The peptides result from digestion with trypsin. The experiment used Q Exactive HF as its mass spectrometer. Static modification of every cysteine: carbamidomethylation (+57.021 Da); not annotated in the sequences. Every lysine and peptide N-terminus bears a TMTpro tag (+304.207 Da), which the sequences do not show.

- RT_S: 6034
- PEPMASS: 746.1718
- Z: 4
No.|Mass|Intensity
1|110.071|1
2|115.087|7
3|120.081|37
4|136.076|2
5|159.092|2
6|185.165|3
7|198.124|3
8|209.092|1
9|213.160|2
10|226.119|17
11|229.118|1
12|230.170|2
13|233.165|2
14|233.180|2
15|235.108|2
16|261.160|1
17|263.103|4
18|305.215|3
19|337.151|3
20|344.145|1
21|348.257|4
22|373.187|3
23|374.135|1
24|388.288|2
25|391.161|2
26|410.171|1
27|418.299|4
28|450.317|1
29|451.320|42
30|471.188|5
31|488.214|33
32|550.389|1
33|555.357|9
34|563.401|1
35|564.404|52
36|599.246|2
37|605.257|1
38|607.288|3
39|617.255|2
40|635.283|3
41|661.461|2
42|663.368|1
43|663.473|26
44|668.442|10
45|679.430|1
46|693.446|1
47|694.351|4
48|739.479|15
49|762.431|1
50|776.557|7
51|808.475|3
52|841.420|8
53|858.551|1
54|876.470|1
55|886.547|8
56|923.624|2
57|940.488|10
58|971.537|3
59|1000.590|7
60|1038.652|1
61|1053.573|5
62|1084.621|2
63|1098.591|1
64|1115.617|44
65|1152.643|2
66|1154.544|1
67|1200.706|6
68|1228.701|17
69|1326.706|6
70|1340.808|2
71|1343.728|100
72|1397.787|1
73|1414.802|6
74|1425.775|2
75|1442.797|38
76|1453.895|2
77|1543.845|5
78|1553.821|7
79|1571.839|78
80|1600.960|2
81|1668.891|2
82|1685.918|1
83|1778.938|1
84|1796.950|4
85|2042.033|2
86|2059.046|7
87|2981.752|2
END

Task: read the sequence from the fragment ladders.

A precursor at m/z 746.1718 with charge 4+ means a neutral mass of 2980.658 Da.

y series | from C-terminus | start H2O + H+ (19.018):
y1 451.320: +432.302 = K(+304.21)
y2 564.404: +113.084 = L/I
y3 663.473: +99.069 = V
y4 776.557: +113.084 = L/I
y5 923.624: +147.067 = F
y6 1038.652: +115.028 = D
MH+ - last y ion: 1943.01 = an unread stretch

The b ions, taken from the N-terminus, build up from a proton (1.007):
b1 418.299: +417.292 = L/I with the terminal +304.21
b2 555.357: +137.058 = H
b3 668.442: +113.085 = L/I
b4 739.479: +71.037 = A
b5 886.547: +147.068 = F
b6 1000.590: +114.043 = N
b7 1115.617: +115.027 = D
b8 1228.701: +113.084 = L/I
b9 1343.728: +115.027 = D
b10 1442.797: +99.069 = V
b11 1571.839: +129.042 = E
b12 1668.891: +97.052 = P
b13 1796.950: +128.059 = Q
b15 2059.046: +262.096 = possibly D + F, or M + M (order not shown)

Between the cleavages of b 1796.950 and y 1038.652, by the precursor mass: 147.07 = F

Answer: the peptide is IHLAFNDIDVEPQFDFLVIK, with calculated mass 2980.656 Da. The masses do not tell L from I, so that choice is not read from the ladders.

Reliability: 99%
Peak identities: 110.071 Imm-H | 120.081 Imm-F | 185.165 int LV-CO | 198.124 int PQ-CO | 213.160 int LV | 226.119 int PQ | 229.118 int DI | 233.165 int FL-CO | 235.108 int FD-CO | 261.160 int FL | 263.103 int FD | 305.215 whole tag | 344.145 int DID | 373.187 int PQF | 391.161 int QFD | 410.171 int FDF | 418.299 b1 | 451.320 y1 | 488.214 int PQFD | 555.357 b2 | 564.404 y2 | 635.283 int PQFDF | 663.368 b9-H2O^2+ | 663.473 y3 | 668.442 b3 | 739.479 b4 | 776.557 y4 | 858.551 a5 | 886.547 b5 | 923.624 y5 | 1000.590 b6 | 1038.652 y6 | 1098.591 b7-NH3 | 1115.617 b7 | 1200.706 a8 | 1228.701 b8 | 1326.706 b9-NH3 | 1343.728 b9 | 1414.802 a10 | 1425.775 b10-NH3 | 1442.797 b10 | 1543.845 a11 | 1553.821 b11-H2O | 1571.839 b11 | 1668.891 b12 | 1778.938 b13-H2O | 1796.950 b13 | 2042.033 b15-NH3 | 2059.046 b15